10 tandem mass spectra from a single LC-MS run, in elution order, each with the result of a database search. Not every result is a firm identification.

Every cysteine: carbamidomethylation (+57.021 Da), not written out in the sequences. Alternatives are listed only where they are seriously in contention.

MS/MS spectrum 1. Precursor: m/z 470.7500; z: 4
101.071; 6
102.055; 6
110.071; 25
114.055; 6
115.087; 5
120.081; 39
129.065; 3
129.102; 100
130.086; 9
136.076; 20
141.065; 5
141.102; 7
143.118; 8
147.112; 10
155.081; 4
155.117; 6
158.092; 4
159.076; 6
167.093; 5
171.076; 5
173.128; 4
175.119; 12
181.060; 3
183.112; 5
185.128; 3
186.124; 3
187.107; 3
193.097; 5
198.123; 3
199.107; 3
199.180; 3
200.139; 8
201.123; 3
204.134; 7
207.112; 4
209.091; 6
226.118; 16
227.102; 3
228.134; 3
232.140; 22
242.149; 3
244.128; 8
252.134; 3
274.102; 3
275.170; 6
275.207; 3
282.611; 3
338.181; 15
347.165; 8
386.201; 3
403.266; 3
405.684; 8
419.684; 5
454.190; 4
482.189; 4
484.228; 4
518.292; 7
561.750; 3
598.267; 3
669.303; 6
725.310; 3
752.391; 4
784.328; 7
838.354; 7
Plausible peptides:
* KAADKLIQNLDANHDGR with an M+1 precursor: strong
Cleavages seen: 9 of 16
From protein: Protein S100-A16 (S100A16, Q96FQ6)
Protein's organism: Homo sapiens
Stretches of unproven order: K1-A2, A3-D4, K5-L10
Assignments: 175.12 y1 +R, 232.14 y2 +G, 347.17 y3 +D, 484.23 y4 +H, 598.27 y5 +N, 669.30 y6 +A, 784.33 y7 +D, 200.14 b2 +KA, 386.20 b4 +AD, 158.09 y1-NH3, 561.75 y10-NH3++, 183.11 b2-NH3, 101.07 imm(Q), 110.07 imm(H)

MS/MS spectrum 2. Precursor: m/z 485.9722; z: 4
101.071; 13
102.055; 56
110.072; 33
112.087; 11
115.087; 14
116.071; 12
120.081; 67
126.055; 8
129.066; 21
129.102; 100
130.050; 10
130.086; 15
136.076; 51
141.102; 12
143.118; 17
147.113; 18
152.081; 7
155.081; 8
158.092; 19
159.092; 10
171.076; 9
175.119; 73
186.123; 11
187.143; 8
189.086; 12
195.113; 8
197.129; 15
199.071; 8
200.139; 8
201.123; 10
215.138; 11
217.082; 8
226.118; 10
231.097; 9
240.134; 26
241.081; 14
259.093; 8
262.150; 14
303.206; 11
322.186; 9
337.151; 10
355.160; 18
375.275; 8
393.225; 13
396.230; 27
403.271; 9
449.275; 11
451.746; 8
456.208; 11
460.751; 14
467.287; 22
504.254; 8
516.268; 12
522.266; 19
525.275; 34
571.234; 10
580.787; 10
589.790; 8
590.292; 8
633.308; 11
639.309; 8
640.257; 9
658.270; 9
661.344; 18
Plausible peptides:
* [Acetyl]-M[Oxidation]KDTDNEEEIREAFR: very strong
Cleavages seen: 8 of 14
From protein: Calmodulin-like protein 3 (CALML3, P27482)
Protein's organism: Homo sapiens
Stretches of unproven order: M1-N6, I10-R11
Assignments: 175.12 y1 +R, 322.19 y2 +F, 393.23 y3 +A, 522.27 y4 +E, 396.23 y6++ +IR, 460.75 y7++ +E, 525.28 y8++ +E, 589.79 y9++ +E, 158.09 y1-NH3, 504.25 y4-H2O, 661.34 y5-NH3, 451.75 y7-H2O++, 516.27 y8-H2O++, 580.79 y9-H2O++, 102.06 imm(E), 112.09 imm(R-NH3), 120.08 imm(F), 590.29 y9++ 13C

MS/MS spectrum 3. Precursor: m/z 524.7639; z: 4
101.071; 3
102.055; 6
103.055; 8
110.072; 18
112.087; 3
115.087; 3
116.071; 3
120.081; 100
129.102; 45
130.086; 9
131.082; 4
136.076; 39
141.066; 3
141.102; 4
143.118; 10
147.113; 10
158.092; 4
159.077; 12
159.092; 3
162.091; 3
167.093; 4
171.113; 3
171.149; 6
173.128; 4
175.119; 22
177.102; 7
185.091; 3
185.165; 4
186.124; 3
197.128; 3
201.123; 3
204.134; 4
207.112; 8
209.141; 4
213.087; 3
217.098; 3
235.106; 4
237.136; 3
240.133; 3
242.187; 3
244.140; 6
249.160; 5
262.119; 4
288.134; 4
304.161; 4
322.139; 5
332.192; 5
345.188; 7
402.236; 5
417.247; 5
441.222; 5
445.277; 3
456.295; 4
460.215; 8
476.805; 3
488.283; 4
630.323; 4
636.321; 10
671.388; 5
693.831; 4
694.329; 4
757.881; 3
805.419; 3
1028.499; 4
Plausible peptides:
* FSAYIKN[Deamidated]SRPEANEALER: very strong
Cleavages seen: 9 of 17
From protein: Chloride intracellular channel protein 4 (CLIC4, Q9Y696)
Protein's organism: Homo sapiens
Stretches of unproven order: F1-S2, A3-I5, S8-R9, P10-E14
Assignments: 175.12 y1 +R, 304.16 y2 +E, 417.25 y3 +L, 488.28 y4 +A, 1028.50 y9, 636.32 y11++ +SR, 693.83 y12++ +N[Deamidated], 757.88 y13++ +K, 235.11 b2 +FS, 158.09 y1-NH3, 805.42 y14-H2O++, 217.10 b2-H2O, 288.13 b3-H2O, 207.11 a2, 131.08 SA-CO internal, 141.07 SA-H2O internal, 159.08 SA internal, 242.19 IK internal, 244.14 SR internal, 322.14 SAY internal, 102.06 imm(E), 112.09 imm(R-NH3), 120.08 imm(F), 136.08 imm(Y), 694.33 y12++ 13C

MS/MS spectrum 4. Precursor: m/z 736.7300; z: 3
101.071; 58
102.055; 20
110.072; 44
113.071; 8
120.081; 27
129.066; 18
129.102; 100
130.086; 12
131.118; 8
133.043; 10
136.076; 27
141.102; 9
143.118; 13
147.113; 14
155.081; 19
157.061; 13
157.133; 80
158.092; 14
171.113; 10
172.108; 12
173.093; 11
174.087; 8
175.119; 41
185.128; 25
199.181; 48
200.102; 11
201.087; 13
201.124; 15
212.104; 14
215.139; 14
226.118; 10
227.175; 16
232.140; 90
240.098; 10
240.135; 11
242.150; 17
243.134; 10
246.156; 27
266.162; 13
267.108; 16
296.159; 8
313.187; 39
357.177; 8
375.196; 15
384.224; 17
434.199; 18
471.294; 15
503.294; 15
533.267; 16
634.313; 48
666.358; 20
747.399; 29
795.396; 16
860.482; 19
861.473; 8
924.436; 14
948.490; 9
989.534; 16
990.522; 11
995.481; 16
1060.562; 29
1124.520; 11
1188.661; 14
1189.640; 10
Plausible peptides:
* ALQALQQEHKAEIITVSDGR with an M+1 precursor: weak
* ALQALQQ[Deamidated]EHKAEIITVSDGR: very weak
* ALQALQ[Deamidated]QEHKAEIITVSDGR: very weak
From protein: Vacuolar protein-sorting-associated protein 25 (VPS25, Q9BRG1)
Protein's organism: Homo sapiens
Assignments for the first candidate: 175.12 y1 +R, 232.14 y2 +G, 174.09 y3++ +D, 434.20 y4 +S, 533.27 y5 +V, 634.31 y6 +T, 747.40 y7 +I, 860.48 y8 +I, 989.53 y9 +E, 1060.56 y10 +A, 1188.66 y11 +K, 185.13 b2 +AL, 313.19 b3 +Q, 384.22 b4 +A, 158.09 y1-NH3, 296.16 b3-NH3, 157.13 a2, 172.11 QA-CO internal, 173.09 AE-CO internal, 199.18 II-CO internal, 200.10 QA internal, 201.09 AE internal, 201.12 TV internal, 215.14 IT internal, 227.18 II internal, 242.15 LQ internal, 243.13 EI internal, 266.16 HK internal, 267.11 EH internal, 101.07 imm(Q), 102.06 imm(E), 110.07 imm(H)

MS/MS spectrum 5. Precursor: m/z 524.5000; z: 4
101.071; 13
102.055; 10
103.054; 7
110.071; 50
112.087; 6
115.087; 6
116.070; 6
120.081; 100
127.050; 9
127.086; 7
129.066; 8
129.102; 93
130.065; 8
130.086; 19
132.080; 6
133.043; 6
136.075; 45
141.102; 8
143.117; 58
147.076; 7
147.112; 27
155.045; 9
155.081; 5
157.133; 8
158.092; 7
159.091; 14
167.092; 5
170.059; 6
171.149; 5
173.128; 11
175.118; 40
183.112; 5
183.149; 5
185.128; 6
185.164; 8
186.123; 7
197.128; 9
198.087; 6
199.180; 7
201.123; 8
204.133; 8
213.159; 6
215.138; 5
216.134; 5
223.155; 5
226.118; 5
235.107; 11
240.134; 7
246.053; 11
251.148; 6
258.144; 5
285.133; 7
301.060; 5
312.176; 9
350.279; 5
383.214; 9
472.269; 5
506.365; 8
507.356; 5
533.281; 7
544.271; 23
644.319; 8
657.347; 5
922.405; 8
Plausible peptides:
* M[Oxidation]NTVFHIWKYDNFAHR: weak
* VEGMTCHSCTSTIEGKIGK: very weak
Assignments for the first candidate: 175.12 y1 +R, 312.18 y2 +H, 383.21 y3 +A, 644.32 y5 +NF, 922.41 y7 +YD, 158.09 y1-NH3, 198.09 b2-CH4SO, 110.07 imm(H), 112.09 imm(R-NH3), 120.08 imm(F), 136.08 imm(Y), 159.09 imm(W)

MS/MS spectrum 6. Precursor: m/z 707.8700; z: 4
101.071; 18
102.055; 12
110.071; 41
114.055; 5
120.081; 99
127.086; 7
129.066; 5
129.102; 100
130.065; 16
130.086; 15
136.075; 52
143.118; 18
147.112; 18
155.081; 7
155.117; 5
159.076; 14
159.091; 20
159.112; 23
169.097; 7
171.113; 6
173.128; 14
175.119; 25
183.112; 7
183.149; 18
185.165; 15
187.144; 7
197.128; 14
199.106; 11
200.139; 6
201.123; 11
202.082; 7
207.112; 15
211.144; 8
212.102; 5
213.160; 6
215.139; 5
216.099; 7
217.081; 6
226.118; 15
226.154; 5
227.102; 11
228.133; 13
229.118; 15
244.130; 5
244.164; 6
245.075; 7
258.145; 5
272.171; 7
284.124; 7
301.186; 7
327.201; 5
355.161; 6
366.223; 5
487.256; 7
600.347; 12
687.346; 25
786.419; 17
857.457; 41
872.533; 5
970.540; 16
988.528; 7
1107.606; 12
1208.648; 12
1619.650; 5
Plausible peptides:
* KLGCEVLGVSVDSQFTHLAWINTPR with an M+1 precursor: strong
Cleavages seen: 10 of 24
From protein: Peroxiredoxin-2 (PRDX2, P32119)
Protein's organism: Homo sapiens
Stretches of unproven order: K1-V6, L7-G8, V9-F15, L18-A19, N22-T23
Assignments: 175.12 y1 +R, 272.17 y2 +P, 487.26 y4 +NT, 244.13 y4++, 600.35 y5 +I, 786.42 y6 +W, 970.54 y8 +LA, 1107.61 y9 +H, 1208.65 y10 +T, 687.35 b6, 857.46 b8 +LG, 101.07 imm(Q), 102.06 imm(E), 110.07 imm(H), 120.08 imm(F), 159.09 imm(W)

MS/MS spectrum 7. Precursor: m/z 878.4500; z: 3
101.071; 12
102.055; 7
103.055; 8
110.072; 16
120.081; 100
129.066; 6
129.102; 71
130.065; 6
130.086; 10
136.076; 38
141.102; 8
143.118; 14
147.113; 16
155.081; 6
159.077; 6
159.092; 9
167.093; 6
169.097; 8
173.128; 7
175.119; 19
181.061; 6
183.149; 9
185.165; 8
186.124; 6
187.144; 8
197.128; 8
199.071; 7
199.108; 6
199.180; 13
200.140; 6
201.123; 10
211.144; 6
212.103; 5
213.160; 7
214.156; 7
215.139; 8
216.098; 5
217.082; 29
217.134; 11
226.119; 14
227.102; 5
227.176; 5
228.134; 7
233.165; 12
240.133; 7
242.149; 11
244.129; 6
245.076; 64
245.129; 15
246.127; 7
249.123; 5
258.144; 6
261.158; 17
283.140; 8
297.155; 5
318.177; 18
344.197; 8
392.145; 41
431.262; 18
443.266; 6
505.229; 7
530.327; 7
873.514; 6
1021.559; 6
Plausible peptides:
* DEFLIQASPRDPENFPFVVLGNK with an M+1 precursor: weak
* DEFLIQASPRDPEN[Deamidated]FPFVVLGNK: very weak
* DEFLIQ[Deamidated]ASPRDPENFPFVVLGNK: very weak
From protein: Ras-related protein Rab-7a (RAB7A, P51149)
Protein's organism: Homo sapiens
Assignments for the first candidate: 147.11 y1 +K, 261.16 y2 +N, 318.18 y3 +G, 431.26 y4 +L, 530.33 y5 +V, 873.51 y8 +PFV, 245.08 b2 +DE, 392.15 b3 +F, 505.23 b4 +L, 129.10 y1-H2O, 130.09 y1-NH3, 244.13 y2-NH3, 217.08 a2, 159.08 AS internal, 185.17 VL-CO internal, 199.11 PE-CO internal, 199.18 LI-CO internal, 213.16 VL internal, 214.16 IQ-CO internal, 217.13 FP-CO internal, 227.10 PE internal, 227.18 LI internal, 242.15 IQ internal, 245.13 FP internal, 344.20 PFV internal, 443.27 PFVV internal, 101.07 imm(Q), 102.06 imm(E), 120.08 imm(F)

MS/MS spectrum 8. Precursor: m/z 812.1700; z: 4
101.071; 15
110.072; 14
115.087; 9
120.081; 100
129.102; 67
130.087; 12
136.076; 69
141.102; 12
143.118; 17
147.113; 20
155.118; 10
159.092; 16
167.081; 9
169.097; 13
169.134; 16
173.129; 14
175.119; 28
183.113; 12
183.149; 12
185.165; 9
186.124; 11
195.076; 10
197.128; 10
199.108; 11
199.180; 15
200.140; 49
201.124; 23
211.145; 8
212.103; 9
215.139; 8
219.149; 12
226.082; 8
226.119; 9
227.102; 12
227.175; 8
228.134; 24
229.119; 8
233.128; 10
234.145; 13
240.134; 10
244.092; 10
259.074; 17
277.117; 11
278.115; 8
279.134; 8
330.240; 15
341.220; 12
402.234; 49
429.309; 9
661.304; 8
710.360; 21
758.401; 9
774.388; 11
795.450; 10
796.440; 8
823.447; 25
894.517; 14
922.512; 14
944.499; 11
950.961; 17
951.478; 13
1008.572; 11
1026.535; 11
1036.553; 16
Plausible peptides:
* RVYGSFLVNPESGYNVSLLYDLENLPASK with an M+1 precursor: strong
Cleavages seen: 8 of 28
From protein: Actin-related protein 2/3 complex subunit 2 (ARPC2, O15144)
Protein's organism: Homo sapiens
Stretches of unproven order: R1-F6, P10-L22, E23-L25, P26-A27
Assignments: 147.11 y1 +K, 234.15 y2 +S, 402.23 y4 +PA, 758.40 y7 +ENL, 710.36 b6, 823.45 b7 +L, 922.51 b8 +V, 1036.55 b9 +N, 129.10 y1-H2O, 130.09 y1-NH3, 120.08 b2-NH3++, 795.45 a7, 894.52 a8, 136.08 imm(Y)

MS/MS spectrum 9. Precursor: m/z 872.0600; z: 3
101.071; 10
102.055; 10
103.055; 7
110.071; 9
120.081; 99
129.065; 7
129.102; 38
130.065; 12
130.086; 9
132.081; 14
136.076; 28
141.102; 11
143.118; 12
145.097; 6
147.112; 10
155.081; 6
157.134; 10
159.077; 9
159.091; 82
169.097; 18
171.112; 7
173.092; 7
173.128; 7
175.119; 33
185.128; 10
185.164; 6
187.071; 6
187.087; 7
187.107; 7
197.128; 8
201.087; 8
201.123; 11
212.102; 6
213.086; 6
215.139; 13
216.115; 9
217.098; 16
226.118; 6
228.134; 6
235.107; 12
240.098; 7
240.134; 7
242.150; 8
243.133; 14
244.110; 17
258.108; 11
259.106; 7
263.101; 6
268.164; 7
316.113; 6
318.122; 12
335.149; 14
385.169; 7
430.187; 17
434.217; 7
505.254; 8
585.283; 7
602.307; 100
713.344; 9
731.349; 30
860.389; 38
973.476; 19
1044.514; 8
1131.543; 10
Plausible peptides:
* GWWFSEQEADVFSALEEPAVCR with an M+1 precursor: moderate
* GWWFSEQ[Deamidated]EADVFSALEEPAVCR: very weak
From protein: Esterase OVCA2 (OVCA2, Q8WZ82)
Protein's organism: Homo sapiens
Assignments for the first candidate: 175.12 y1 +R, 335.15 y2 +C, 434.22 y3 +V, 505.25 y4 +A, 602.31 y5 +P, 731.35 y6 +E, 860.39 y7 +E, 973.48 y8 +L, 1044.51 y9 +A, 1131.54 y10 +S, 244.11 b2 +GW, 430.19 b3 +W, 318.12 y2-NH3, 585.28 y5-NH3, 713.34 y6-H2O, 216.12 a2, 141.10 PA-CO internal, 143.12 AV-CO internal, 157.13 AL-CO internal, 159.08 SA internal, 169.10 PA internal, 171.11 AV internal, 173.09 EA-CO internal, 185.13 AL internal, 187.07 AD internal, 201.09 EA internal, 215.14 LE-CO internal, 217.10 FS-H2O internal, 235.11 FS internal, 240.10 EQ-H2O internal, 243.13 LE internal, 258.11 EQ internal, 268.16 PAV internal, 316.11 EAD internal, 101.07 imm(Q), 102.06 imm(E), 120.08 imm(F), 159.09 imm(W)

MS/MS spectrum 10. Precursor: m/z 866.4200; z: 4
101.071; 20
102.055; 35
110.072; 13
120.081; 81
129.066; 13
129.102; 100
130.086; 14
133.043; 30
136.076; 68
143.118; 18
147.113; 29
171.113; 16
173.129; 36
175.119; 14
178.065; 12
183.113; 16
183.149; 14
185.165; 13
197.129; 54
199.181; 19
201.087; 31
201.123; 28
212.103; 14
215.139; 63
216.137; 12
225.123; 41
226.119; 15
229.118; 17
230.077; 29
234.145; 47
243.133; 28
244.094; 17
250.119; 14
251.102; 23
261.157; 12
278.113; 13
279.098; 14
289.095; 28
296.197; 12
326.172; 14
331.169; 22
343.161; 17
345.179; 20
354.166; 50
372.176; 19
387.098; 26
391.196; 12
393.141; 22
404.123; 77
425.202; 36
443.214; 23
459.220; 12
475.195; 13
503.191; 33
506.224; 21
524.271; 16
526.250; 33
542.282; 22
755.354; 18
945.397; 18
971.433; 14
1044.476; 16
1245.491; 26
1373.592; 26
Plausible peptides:
* ELEAVCQDVLSLLDNYLIKNCSETQYESK with an M+1 precursor: strong
Cleavages seen: 13 of 28
From protein: 14-3-3 protein gamma (YWHAG, P61981)
Protein's organism: Homo sapiens
Stretches of unproven order: E1-L2, C6-D8, L10-I18, N20-C21, S22-E23, T24-Q25, Y26-E27
Assignments: 147.11 y1 +K, 234.15 y2 +S, 526.25 y4 +YE, 755.35 y6 +TQ, 971.43 y8 +SE, 1245.49 y10 +NC, 1373.59 y11 +K, 243.13 b2 +EL, 372.18 b3 +E, 443.21 b4 +A, 542.28 b5 +V, 945.40 b8 +CQD, 1044.48 b9 +V, 129.10 y1-H2O, 130.09 y1-NH3, 216.14 y2-H2O, 345.18 y3-H2O, 225.12 b2-H2O, 354.17 b3-H2O, 425.20 b4-H2O, 524.27 b5-H2O, 102.06 a1, 215.14 a2, 143.12 AV-CO internal, 171.11 AV internal, 173.13 LS-CO internal, 183.11 LS-H2O internal, 201.09 EA internal, 201.12 LS internal, 229.12 LD internal, 230.08 DN internal, 244.09 QD internal, 250.12 NY-CO internal, 278.11 NY internal, 289.10 CQ internal, 343.16 QDV internal, 391.20 NYL internal, 393.14 DNY internal, 404.12 CQD internal, 503.19 VCQD internal, 506.22 LDNY internal, 101.07 imm(Q), 133.04 imm(C(cam)), 136.08 imm(Y)

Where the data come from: Sample species: Homo sapiens. Proteome profiling of primary human endothelial cells (HUVEC) and fibroblasts stimulated with interleukin 1-beta, fractionated into secreted, cytoplasmic and nuclear proteins, to define cell type-specific inflammatory signatures. This dataset holds the cytoplasmic fraction of untreated control endothelial cells only. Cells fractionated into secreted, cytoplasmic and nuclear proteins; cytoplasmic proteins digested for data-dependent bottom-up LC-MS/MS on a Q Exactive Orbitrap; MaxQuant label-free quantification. Experimental condition: strain: HUVEC (primary human umbilical vein endothelial cells); material: endothelial cells; extract: cytoplasmic protein fraction; treatment: untreated control; method: Q Exactive, data-dependent acquisition, label-free. Digestion protease: trypsin. The spectra were recorded with HCD fragmentation.